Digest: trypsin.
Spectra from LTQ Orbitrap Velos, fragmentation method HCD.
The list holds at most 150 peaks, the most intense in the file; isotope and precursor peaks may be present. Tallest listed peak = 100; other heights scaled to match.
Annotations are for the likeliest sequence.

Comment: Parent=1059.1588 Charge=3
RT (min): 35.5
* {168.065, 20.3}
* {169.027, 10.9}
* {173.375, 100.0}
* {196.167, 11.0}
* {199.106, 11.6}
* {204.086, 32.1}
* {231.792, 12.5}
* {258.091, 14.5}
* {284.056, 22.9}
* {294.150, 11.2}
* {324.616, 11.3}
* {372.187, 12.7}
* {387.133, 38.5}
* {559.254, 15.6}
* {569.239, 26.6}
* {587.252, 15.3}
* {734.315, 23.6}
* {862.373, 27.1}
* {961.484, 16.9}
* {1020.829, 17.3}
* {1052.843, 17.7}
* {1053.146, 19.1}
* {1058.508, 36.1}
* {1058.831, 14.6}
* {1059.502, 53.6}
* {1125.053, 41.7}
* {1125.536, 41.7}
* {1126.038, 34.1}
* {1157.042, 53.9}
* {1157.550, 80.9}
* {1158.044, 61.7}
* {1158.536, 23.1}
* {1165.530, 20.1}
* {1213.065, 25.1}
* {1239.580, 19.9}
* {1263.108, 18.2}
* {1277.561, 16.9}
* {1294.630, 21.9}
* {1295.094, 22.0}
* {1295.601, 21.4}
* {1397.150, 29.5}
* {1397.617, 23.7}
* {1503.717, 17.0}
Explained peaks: 294.15 y_2 +M[Oxidation]K; 1239.58 y_10; 1157.04 y_21^2+; 1294.63 y_23^2+ +FQ; 258.09 b_2 +C[Carbamidomethyl]P; 387.13 b_3 +E; 587.25 b_5 +SL; 734.32 b_6 +F; 862.37 b_7 +Q; 1125.05 y_21-64^2+; 569.24 b_5-18; 559.25 a_5; 1052.84 precursor-18^3+; 1053.15 precursor-17^3+; 1058.83 precursor^3+; 1157.55 y_21^2+ 13C; 1158.04 y_21^2+ 13C2; 1158.54 y_21^2+ 13C3
Peptide call: C[Carbamidomethyl]PESLFQPAFLGMESAGIHETTYNSIM[Oxidation]K isolated at M+1
Assignment confidence: high
PTMs: carbamidomethylation on C1 and oxidation on M27 | Chemical formula: C139H212N34O45S3 | Share of listed intensity explained: 45% | Bond coverage: 7 of 27 | Measured neutral mass: 3174.455 Da (M+1 peak) | Order not shown by the fragments: C1-P2, S4-L5, P8-I18, H19-I26, M27-K28